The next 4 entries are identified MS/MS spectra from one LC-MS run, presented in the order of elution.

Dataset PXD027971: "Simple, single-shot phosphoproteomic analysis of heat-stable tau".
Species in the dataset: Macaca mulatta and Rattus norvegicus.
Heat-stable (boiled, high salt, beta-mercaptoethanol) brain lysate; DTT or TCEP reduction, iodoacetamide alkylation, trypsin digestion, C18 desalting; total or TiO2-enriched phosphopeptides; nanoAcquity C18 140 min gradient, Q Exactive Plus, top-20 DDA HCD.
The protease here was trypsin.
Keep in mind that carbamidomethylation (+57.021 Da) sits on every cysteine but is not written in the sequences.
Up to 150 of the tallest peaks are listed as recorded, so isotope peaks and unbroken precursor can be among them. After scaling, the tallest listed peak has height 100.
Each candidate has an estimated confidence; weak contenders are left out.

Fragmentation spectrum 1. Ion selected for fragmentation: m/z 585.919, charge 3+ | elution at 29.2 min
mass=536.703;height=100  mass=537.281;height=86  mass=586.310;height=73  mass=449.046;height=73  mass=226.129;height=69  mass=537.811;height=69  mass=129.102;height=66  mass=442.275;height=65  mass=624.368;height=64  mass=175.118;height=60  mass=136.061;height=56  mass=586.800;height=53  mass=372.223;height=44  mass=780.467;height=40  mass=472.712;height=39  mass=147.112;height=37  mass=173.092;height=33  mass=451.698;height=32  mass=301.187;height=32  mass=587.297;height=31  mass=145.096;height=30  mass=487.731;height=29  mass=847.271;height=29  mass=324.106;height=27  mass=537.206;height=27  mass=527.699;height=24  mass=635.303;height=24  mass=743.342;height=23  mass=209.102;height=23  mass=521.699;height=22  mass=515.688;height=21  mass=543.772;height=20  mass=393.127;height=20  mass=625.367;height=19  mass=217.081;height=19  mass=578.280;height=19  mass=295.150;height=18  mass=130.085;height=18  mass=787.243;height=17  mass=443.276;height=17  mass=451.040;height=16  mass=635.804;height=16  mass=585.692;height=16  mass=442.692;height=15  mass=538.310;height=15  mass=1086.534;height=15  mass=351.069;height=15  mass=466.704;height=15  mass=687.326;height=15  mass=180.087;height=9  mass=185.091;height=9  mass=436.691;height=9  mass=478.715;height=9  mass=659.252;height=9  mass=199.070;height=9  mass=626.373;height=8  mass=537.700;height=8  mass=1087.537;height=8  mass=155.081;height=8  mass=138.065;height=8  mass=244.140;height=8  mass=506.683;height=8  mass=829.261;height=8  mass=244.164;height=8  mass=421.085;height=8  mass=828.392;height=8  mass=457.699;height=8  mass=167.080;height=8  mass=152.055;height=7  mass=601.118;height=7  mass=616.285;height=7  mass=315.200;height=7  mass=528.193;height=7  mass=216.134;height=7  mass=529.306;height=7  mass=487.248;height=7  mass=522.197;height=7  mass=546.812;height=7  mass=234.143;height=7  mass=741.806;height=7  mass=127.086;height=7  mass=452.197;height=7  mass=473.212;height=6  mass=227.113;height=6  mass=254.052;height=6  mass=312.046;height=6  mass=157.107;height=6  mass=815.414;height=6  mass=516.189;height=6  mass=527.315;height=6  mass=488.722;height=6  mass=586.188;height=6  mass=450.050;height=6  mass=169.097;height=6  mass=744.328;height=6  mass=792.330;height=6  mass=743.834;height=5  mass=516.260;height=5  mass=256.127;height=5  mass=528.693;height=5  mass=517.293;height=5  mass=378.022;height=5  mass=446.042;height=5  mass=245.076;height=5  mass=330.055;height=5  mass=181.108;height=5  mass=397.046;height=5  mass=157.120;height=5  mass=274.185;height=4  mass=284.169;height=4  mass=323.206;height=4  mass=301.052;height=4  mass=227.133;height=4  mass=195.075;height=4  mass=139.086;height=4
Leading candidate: ATTDNS[+79.9663]PSSKAEDGPAK (99%)
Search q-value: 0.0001
Stretches of unproven order: A1-T2, D4-S6, P7-S9, P15-A16
Ions assigned: 129.102 -> y1-18, 130.085 -> y1-17, 145.096 -> a2, 147.112 -> y1, 155.081 -> b2-18, 173.092 -> b2, 256.127 -> b3-18, 315.200 -> y3, 372.223 -> y4, 487.248 -> y5, 543.772 -> y11^2, 578.280 -> y12-98^2, 616.285 -> y6, 635.303 -> y13-98^2, 635.804 -> y13-98^2 iso1, 687.326 -> y7, 741.806 -> y14^2, 743.342 -> y15-98^2, 792.330 -> y15^2, 815.414 -> y8, 1086.534 -> y11, 1087.537 -> y11 iso1

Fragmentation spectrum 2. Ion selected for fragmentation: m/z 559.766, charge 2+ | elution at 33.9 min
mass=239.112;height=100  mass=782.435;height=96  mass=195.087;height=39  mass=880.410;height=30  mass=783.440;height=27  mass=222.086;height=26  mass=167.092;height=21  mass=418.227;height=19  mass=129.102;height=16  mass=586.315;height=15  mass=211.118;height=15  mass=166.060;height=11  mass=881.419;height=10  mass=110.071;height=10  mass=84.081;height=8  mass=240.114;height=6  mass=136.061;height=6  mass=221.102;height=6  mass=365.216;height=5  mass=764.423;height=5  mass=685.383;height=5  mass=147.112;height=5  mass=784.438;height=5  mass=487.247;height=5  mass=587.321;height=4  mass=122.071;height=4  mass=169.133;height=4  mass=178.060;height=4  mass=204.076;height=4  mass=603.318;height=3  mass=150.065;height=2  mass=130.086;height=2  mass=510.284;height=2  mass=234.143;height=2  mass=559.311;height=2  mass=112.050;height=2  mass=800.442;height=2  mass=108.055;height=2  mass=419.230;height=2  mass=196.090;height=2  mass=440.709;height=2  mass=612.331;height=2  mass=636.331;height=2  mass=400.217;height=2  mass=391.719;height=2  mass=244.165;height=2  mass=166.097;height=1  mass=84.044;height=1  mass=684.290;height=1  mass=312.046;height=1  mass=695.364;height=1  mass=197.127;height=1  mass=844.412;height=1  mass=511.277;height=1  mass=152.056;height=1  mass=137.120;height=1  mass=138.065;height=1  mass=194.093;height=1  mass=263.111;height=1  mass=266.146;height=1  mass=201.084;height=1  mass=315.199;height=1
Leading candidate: THPVVS[+79.9663]PSSK (99%)
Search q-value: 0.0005
Stretches of unproven order: T1-H2, P3-V4, V5-S6, P7-S8
Ions assigned: 84.081 -> imm. K-17, 110.071 -> imm. H, 129.102 -> y1-18, 130.086 -> y1-17, 147.112 -> y1, 169.133 -> internal-PV-28, 197.127 -> internal-PV, 211.118 -> a2, 221.102 -> b2-18, 234.143 -> y2, 239.112 -> b2, 240.114 -> b2 iso1, 391.719 -> y8-98^2, 400.217 -> y4-18, 418.227 -> y4, 419.230 -> y4 iso1, 440.709 -> y8^2, 487.247 -> y5-98, 586.315 -> y6-98, 587.321 -> y6-98 iso1, 603.318 -> b6-98, 684.290 -> y6, 685.383 -> y7-98, 782.435 -> y8-98, 783.440 -> y8-98 iso1, 784.438 -> y8-98 iso2, 880.410 -> y8, 881.419 -> y8 iso1

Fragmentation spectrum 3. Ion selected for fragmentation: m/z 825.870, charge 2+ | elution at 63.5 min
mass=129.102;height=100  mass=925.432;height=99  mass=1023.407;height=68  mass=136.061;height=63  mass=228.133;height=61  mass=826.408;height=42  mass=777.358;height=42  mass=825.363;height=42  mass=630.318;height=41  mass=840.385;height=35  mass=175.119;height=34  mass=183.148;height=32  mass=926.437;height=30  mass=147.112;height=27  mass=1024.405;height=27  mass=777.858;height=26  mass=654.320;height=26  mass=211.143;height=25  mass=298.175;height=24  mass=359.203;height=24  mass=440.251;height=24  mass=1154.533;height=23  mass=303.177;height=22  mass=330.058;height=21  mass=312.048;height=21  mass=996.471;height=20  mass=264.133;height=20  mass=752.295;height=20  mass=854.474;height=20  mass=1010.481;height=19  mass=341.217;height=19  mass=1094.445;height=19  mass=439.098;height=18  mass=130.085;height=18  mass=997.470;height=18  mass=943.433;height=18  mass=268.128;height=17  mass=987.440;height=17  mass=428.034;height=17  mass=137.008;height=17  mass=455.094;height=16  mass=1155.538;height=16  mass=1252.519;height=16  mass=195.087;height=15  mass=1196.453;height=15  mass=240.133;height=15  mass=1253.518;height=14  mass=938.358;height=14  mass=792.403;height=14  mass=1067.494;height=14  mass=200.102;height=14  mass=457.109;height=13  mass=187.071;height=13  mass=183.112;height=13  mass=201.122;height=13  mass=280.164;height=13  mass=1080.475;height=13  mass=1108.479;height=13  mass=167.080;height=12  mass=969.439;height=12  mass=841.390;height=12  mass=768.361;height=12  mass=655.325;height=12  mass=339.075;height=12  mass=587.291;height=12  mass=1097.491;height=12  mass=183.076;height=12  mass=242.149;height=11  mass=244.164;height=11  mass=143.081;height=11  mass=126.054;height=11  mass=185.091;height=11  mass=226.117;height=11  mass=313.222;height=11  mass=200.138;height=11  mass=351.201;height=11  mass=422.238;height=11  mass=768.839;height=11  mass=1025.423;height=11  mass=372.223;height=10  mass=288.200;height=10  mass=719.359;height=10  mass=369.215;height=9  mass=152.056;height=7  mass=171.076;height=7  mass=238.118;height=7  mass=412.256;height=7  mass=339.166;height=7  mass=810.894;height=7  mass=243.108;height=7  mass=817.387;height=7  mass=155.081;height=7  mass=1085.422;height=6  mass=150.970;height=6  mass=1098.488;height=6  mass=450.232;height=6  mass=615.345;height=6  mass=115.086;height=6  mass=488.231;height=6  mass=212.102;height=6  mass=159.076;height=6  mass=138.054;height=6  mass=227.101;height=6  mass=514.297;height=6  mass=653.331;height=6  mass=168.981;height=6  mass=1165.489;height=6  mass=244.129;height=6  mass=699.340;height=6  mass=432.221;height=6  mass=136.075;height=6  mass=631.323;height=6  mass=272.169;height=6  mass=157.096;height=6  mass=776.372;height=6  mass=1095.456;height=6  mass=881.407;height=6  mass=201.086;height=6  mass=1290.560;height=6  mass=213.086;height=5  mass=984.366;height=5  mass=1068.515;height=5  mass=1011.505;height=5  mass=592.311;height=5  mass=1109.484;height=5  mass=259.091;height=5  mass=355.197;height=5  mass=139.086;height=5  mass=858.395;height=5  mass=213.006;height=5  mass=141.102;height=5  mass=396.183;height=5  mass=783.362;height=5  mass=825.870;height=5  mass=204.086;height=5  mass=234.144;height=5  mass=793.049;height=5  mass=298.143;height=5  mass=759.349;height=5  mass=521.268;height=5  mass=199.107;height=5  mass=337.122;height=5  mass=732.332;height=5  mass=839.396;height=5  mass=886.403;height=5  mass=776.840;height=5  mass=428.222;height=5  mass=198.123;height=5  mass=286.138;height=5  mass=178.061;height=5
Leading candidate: STPLSAAPES[+79.9663]PTEGAR (99%)
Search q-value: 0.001
Stretches of unproven order: S1-P3, P8-S10, P11-T12, G14-A15
Ions assigned: 171.076 -> b2-18, 175.119 -> y1, 240.133 -> internal-AAP, 268.128 -> b3-18, 280.164 -> internal-PLS-18, 286.138 -> b3, 298.175 -> internal-PLS, 303.177 -> y3, 369.215 -> internal-PLSA, 432.221 -> y4, 440.251 -> internal-PLSAA, 630.318 -> y6, 631.323 -> y6 iso1, 699.340 -> y7-98, 825.870 -> precursor^2, 925.432 -> y9-98, 926.437 -> y9-98 iso1, 996.471 -> y10-98, 997.470 -> y10-98 iso1, 1023.407 -> y9, 1024.405 -> y9 iso1, 1067.494 -> y11-98, 1094.445 -> y10, 1095.456 -> y10 iso1, 1154.533 -> y12-98, 1155.538 -> y12-98 iso1, 1165.489 -> y11, 1252.519 -> y12, 1253.518 -> y12 iso1

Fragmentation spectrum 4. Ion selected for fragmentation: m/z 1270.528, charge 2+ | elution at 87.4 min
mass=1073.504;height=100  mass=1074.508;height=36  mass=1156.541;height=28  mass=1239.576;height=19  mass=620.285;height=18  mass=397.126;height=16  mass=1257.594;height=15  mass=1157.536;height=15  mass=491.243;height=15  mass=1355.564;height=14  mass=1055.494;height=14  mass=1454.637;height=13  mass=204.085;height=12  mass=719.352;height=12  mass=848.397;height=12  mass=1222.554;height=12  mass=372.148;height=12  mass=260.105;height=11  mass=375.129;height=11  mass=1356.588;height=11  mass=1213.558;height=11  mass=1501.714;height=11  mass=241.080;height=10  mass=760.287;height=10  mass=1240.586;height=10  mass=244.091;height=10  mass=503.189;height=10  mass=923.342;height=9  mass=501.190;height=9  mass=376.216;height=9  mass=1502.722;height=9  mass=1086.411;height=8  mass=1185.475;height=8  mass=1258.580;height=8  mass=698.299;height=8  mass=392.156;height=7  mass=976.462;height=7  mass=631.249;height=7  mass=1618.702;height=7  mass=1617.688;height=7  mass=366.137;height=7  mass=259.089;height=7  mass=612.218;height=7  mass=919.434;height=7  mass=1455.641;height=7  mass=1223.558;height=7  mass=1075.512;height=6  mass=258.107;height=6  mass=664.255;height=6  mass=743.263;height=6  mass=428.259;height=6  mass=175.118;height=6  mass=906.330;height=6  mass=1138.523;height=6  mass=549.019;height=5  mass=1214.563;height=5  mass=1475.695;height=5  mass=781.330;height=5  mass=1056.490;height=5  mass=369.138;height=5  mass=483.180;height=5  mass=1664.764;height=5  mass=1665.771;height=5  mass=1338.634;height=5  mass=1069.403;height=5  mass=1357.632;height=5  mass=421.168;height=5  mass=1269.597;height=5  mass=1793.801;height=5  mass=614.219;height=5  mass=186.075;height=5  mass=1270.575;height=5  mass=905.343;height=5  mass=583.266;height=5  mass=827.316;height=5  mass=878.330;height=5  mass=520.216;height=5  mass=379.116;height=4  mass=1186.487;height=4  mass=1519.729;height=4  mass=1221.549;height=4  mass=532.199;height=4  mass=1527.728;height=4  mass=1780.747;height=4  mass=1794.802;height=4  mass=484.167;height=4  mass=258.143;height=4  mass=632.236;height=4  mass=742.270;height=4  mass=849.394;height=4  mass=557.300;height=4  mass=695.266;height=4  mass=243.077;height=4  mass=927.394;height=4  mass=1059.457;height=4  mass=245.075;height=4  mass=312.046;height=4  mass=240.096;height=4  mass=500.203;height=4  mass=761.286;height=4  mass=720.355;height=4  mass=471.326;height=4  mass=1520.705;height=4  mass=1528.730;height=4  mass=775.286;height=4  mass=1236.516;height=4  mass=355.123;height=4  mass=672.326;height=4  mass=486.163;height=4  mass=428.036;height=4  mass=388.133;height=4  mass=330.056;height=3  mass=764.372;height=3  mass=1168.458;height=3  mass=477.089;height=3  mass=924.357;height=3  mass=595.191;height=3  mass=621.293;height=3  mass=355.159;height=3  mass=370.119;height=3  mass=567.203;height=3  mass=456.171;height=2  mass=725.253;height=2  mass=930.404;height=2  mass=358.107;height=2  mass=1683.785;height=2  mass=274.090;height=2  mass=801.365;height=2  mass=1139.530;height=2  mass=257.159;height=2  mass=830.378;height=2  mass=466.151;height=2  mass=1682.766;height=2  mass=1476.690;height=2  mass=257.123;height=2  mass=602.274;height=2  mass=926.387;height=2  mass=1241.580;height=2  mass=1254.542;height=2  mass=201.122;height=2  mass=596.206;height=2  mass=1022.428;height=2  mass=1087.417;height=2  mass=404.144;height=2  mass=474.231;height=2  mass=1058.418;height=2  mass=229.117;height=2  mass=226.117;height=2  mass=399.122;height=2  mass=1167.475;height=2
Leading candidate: MQDQQEYYVTT[+79.9663]PGAEVEDTQK (98%)
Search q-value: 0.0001
Stretches of unproven order: M1-Q2, T10-T11, T19-K21
Ions assigned: 201.122 -> internal-VT, 226.117 -> internal-PGA, 229.117 -> internal-EV, 240.096 -> internal-QE-18, 243.077 -> b2-17, 244.091 -> internal-QD, 245.075 -> internal-ED, 257.123 -> internal-QQ, 257.159 -> y2-18, 258.107 -> internal-QE, 258.143 -> y2-17, 260.105 -> b2, 355.159 -> internal-PGAE, 358.107 -> b3-17, 372.148 -> internal-QDQ, 375.129 -> b3, 376.216 -> y3, 421.168 -> internal-QEY, 456.171 -> internal-EYY, 486.163 -> b4-17, 491.243 -> y4, 500.203 -> internal-QDQQ, 501.190 -> internal-DQQE, 503.189 -> b4, 583.266 -> internal-PGAEVE, 602.274 -> y5-18, 614.219 -> b5-17, 620.285 -> y5, 621.293 -> y5 iso1, 631.249 -> b5, 719.352 -> y6, 720.355 -> y6 iso1, 742.270 -> b6-18, 743.263 -> b6-17, 760.287 -> b6, 761.286 -> b6 iso1, 830.378 -> y7-18, 848.397 -> y7, 849.394 -> y7 iso1, 905.343 -> b7-18, 906.330 -> b7-17, 919.434 -> y8, 923.342 -> b7, 976.462 -> y9, 1055.494 -> y10-18, 1056.490 -> y10-18 iso1, 1058.418 -> a8, 1069.403 -> b8-17, 1073.504 -> y10, 1074.508 -> y10 iso1, 1075.512 -> y10 iso2, 1086.411 -> b8, 1087.417 -> b8 iso1, 1156.541 -> y11-98, 1157.536 -> y11-98 iso1, 1167.475 -> b9-18, 1168.458 -> b9-17, 1185.475 -> b9, 1186.487 -> b9 iso1, 1221.549 -> precursor-98^2, 1236.516 -> y11-18, 1257.594 -> y12-98, 1355.564 -> y12, 1454.637 -> y13, 1455.641 -> y13 iso1, 1519.729 -> y14-98, 1617.688 -> y14, 1618.702 -> y14 iso1, 1682.766 -> y15-98, 1780.747 -> y15